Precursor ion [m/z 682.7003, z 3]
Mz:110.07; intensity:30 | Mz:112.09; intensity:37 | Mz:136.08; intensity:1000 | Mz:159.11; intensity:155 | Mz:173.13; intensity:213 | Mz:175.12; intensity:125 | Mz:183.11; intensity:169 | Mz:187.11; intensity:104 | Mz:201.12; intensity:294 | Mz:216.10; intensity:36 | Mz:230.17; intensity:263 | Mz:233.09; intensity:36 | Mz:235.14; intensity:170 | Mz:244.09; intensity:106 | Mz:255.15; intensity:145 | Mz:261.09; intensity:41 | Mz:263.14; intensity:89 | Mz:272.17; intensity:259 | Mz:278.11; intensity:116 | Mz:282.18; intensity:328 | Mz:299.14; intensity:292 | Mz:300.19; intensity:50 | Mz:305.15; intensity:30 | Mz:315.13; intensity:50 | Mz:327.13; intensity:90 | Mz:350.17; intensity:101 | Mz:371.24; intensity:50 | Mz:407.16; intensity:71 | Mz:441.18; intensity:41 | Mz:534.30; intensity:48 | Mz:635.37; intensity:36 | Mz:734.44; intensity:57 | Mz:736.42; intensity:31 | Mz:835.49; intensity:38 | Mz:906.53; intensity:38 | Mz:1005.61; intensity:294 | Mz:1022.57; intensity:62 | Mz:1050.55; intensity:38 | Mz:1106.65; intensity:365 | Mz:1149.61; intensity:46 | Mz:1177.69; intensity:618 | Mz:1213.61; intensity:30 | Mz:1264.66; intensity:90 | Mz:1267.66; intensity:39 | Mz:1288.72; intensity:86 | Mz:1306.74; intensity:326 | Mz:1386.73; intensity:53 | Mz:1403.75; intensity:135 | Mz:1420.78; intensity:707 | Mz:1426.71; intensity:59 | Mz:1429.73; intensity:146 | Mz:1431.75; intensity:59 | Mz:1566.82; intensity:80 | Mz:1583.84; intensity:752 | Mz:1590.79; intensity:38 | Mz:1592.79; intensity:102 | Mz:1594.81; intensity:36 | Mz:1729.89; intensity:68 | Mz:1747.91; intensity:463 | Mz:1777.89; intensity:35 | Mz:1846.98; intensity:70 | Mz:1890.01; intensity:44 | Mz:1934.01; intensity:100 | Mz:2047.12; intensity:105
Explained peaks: 175.12 (y1), 272.17 (y2), 371.24 (y3), 534.30 (y4), 1005.61 (y7), 1106.65 (y8), 1177.69 (y9), 1306.74 (y10), 1420.78 (y11), 1583.84 (y12), 201.12 (b2), 300.19 (b3), 255.15 (y2-NH3), 1288.72 (y10-H2O), 1403.75 (y11-NH3), 1566.82 (y12-NH3), 1729.89 (y13-NH3), 183.11 (b2-H2O), 282.18 (b3-H2O), 173.13 (a2), 159.11 (internal SV-CO), 187.11 (internal SV), 216.10 (internal TGG), 235.14 (internal VY-CO), 244.09 (internal NE), 263.14 (internal VY), 278.11 (internal YN), 299.14 (internal YY-CO), 315.13 (internal NEA), 327.13 (internal YY), 350.17 (internal SVY), 407.16 (internal YNE), 441.18 (internal YYN), 635.37 (internal GGK(+229.16)Y), 112.09 (imm. R-NH3), 136.08 (imm. Y), 230.17 (cleaved tag)
Ranking:
  ISVYYNEATGGK(+229.16)YVPR, very high
Mods: a TMT 6/10/11-plex tag on K12 | Theoretical neutral mass: 2045.0785 Da | Error: +0.3 ppm | Explained intensity: 80% | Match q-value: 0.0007 | Protein match: Tubulin beta chain (TUBB, P07437) | Protein positions: 47-62 | Residues whose order the peaks leave open: I1-S2, G10-K12

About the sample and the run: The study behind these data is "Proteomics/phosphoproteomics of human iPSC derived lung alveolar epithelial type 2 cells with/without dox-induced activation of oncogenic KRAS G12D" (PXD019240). The sample is from Homo sapiens. Conditions of this sample: strain: iPSC line with NKX2-1 GFP and SFTPC tdTomato reporters; material: iPSC-derived alveolar epithelial type 2 cells; genotype: doxycycline-inducible KRAS G12D in AAVS1; extract: whole proteome; tmt mix: doxycycline vs vehicle. Proteins were digested with trypsin. MS instrument: Q Exactive HF-X. Fragment m/z values are singly charged equivalents where a charge could be assigned, and as recorded otherwise.